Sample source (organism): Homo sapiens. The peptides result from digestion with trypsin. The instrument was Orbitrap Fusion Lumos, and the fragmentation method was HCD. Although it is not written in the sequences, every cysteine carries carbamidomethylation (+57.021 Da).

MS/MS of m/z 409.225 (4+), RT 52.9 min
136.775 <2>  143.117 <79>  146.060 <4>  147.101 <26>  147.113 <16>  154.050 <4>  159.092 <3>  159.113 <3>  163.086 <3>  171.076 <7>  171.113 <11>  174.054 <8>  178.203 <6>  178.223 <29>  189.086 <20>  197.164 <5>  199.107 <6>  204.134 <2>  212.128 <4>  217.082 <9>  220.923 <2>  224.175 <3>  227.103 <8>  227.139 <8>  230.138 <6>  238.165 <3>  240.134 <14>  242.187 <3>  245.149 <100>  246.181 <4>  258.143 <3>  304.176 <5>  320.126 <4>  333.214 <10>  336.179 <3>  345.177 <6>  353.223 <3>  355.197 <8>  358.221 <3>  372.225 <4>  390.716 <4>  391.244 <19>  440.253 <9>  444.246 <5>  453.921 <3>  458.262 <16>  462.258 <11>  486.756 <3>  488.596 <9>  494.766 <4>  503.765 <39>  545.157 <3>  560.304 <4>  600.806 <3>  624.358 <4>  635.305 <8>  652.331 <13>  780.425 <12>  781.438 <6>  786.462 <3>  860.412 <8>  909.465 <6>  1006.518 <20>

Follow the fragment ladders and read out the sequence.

From precursor m/z 409.225 and charge 4+, the neutral mass comes to 1632.871 Da.

y fragments, read from the C-terminus, starting with one water and one proton (19.018):
y1 147.113: +128.095 = K
y2 246.181: +99.068 = V
y3 333.214: +87.033 = S
y4 462.258: +129.044 = E
y5 652.331: +190.073 = W(+3.99)
y6 780.425: +128.094 = K
y7 909.465: +129.040 = E
y8 1006.518: +97.053 = P
Subtract the last y ion from the whole peptide (MH+): 627.36 = a stretch of undetermined residues

The b ions, taken from the N-terminus, build up from a proton (1.007):
b2 171.113: +170.106 = possibly A + V, or G + L/I (order not shown)
b3 258.143: +87.030 = S

b 258.143 plus y 1006.518 differs from the neutral mass plus two protons by 370.22 = a stretch of undetermined residues

Combined: [170.106]S[370.22]PEKW(+3.99)ESVK. These steps give only the mass of each gap.

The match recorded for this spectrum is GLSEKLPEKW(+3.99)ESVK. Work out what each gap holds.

GL weighs 170.106, for the gap of 170.106.
EKL weighs 370.222, for the gap of 370.22.
The whole peptide comes to 1632.872 Da, against 1632.871 measured.

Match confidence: 90%
Fragment annotation: y(1) +K (147.113) | y(2) +V (246.181) | y(3) +S (333.214) | y(4) +E (462.258) | y(5) +W(+3.99) (652.331) | y(6) +K (780.425) | y(6)^2 (390.716) | y(7) +E (909.465) | y(8) +P (1006.518) | y(8)^2 (503.765) | y(8)^3 (336.179) | y(9)^2 +L (560.304) | y(10)^2 +K (624.358) | y(12)^3 +SE (488.596) | b(2) +GL (171.113) | b(3) +S (258.143) | y(4)-18 (444.246) | y(5)-17 (635.305) | b(3)-18 (240.134) | a(2) (143.117) | int. SE-28 (189.086) | int. PE-28 (199.107) | int. SE (217.082) | int. PE (227.103) | int. KL (242.187) | int. W(+3.99)E (320.126) | int. SEK (345.177) | int. PEK (355.197) | int. LSEK (458.262) | immonium W (159.092)